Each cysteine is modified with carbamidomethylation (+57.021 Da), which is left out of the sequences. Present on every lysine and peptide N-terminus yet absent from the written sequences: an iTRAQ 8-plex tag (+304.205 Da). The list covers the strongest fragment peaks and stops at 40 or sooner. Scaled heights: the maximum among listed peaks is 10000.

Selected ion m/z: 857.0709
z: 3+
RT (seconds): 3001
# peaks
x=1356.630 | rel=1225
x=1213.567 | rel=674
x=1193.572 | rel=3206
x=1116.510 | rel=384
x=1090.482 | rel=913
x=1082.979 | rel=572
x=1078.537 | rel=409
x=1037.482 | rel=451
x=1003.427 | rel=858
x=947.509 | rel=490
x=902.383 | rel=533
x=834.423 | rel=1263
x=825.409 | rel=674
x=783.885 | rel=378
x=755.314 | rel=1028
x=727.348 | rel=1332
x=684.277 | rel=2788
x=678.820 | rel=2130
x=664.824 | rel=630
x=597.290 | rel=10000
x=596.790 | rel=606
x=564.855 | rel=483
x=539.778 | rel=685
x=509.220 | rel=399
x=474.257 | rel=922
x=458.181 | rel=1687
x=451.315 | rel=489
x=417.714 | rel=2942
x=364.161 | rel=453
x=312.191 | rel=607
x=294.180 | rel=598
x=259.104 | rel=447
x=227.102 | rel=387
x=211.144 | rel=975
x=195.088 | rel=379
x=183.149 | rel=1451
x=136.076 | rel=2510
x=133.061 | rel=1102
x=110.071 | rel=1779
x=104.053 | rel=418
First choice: REEDLMDYPLTFAPEHGNM
ID confidence: 99%
Modifications: only the fixed ones
Elemental formula: C105[13C]7H169N28[15N]O36S2
Precursor mass error: -0.9 ppm
Explained intensity: 88%
Protein match: Protein mesh (C7M84_003489, A0A423TMW9)
Observed mass: 2568.191 Da
Annotated peaks:
ion	m/z
y4	458.181
y6	684.277
y7	755.314
y8	902.383
y9	1003.427
y10	1116.510
y11	1213.567
b4	834.423
b4^2	417.714
b5	947.509
b5^2	474.257
b6	1078.537
b6^2	539.778
b7	1193.572
b7^2	597.290
b8	1356.630
b8^2	678.820
b9^2	727.348
b10^2	783.885
b11-18^2	825.409
int(PL-28)	183.149
int(HG)	195.088
int(PL)	211.144
int(PE)	227.102
int(PLT-18)	294.180
int(PLT)	312.191
int(PEH)	364.161
imm(M)	104.053
imm(H)	110.071
imm(Y)	136.076

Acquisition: In terms of species, the sample is from Penaeus vannamei. Recorded for this sample: material: hepatopancreas; treatment: white spot syndrome virus infection; time: 12 h post infection. The protease used was trypsin. Instrument: Q Exactive HF.